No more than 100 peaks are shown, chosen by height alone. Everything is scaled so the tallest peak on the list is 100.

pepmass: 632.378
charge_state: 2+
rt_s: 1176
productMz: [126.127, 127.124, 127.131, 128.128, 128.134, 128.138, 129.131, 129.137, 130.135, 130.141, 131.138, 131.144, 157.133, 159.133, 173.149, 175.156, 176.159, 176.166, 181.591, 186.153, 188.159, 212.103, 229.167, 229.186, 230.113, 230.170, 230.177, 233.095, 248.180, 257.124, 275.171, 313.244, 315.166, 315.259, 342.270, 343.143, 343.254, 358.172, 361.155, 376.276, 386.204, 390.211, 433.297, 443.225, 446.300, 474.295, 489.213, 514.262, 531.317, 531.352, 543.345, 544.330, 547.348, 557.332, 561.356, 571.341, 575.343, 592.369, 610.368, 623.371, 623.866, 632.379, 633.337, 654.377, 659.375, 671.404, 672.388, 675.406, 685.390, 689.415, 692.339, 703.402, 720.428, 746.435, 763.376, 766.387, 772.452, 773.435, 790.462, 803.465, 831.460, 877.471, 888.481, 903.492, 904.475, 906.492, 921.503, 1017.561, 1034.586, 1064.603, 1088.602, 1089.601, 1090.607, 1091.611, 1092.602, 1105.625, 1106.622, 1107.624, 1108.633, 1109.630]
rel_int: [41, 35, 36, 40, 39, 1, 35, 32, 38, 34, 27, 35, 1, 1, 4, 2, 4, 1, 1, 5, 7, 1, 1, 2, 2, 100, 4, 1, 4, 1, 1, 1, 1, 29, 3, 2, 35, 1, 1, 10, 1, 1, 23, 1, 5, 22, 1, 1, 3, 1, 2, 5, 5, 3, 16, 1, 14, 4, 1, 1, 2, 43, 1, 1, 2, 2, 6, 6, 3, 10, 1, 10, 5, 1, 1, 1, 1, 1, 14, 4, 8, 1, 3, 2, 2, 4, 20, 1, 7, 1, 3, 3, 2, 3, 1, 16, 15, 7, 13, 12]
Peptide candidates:
1) [TMT6plex]-IMTQQGK[TMT6plex], 0.99
Modifications: a TMT 6/10/11-plex tag on the N-terminus and a TMT 6/10/11-plex tag on K7
Formula: C49[13C]8H100N12[15N]2O15S
Explained intensity: 83%
Cleavages seen: 6 of 6
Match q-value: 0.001
Neutral mass: 1262.741 Da
Peak assignments: 126.13 reporter, 127.12 reporter, 127.13 reporter, 128.13 reporter, 128.13 reporter, 128.14 reporter, 129.13 reporter, 129.14 reporter, 130.14 reporter, 130.14 reporter, 131.14 reporter, 131.14 reporter, 212.10 int. TQ-H2O, 230.11 int. TQ, 230.17 intact tag, 233.10 int. MT, 257.12 int. QQ, 315.26 a1, 343.14 int. MTQ-H2O, 343.25 b1, 358.17 int. TQQ, 361.16 int. MTQ, 376.28 y1, 433.30 y2, 446.30 a2, 474.30 b2, 489.21 int. MTQQ, 543.35 y3-H2O, 544.33 y3-NH3, 547.35 a3, 557.33 b3-H2O, 561.36 y3, 575.34 b3, 623.37 parent-H2O²⁺, 623.87 parent-NH3²⁺, 632.38 parent²⁺, 671.40 y4-H2O, 672.39 y4-NH3, 675.41 a4, 685.39 b4-H2O, 689.42 y4, 703.40 b4, 772.45 y5-H2O, 773.44 y5-NH3, 790.46 y5, 803.47 a5, 831.46 b5, 888.48 b6, 903.49 y6-H2O, 904.48 y6-NH3, 921.50 y6

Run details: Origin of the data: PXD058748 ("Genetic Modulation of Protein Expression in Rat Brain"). organism=Rattus norvegicus. The sample: material: whole brain. Protein digestion was performed with trypsin. Instrument: Orbitrap Fusion (fragmentation by HCD).